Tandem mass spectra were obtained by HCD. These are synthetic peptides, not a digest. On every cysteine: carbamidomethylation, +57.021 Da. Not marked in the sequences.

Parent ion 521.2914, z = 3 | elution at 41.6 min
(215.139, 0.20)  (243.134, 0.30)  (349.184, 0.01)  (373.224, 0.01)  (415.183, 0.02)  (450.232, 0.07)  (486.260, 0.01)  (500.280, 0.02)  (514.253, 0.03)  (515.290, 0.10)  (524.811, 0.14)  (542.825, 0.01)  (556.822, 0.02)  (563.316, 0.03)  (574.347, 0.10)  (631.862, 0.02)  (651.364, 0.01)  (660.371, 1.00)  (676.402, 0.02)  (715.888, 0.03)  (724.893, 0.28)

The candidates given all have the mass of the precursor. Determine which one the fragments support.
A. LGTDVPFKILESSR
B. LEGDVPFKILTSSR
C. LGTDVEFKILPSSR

The answer is B. Matched b and y ions by option: 4 for A, 14 for B and 3 for C.

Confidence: 99%
Interpreted peaks: 349.184 y3, 450.232 y4, 563.316 y5, 676.402 y6, 524.811 y9(2+), 574.347 y10(2+), 631.862 y11(2+), 660.371 y12(2+), 724.893 y13(2+), 243.134 b2, 415.183 b4, 514.253 b5, 500.280 b9(2+), 556.822 b10(2+), 651.364 y12-H2O(2+), 715.888 y13-H2O(2+), 215.139 a2, 486.260 a5, 515.290 precursor-H2O(3+), 373.224 internal PFK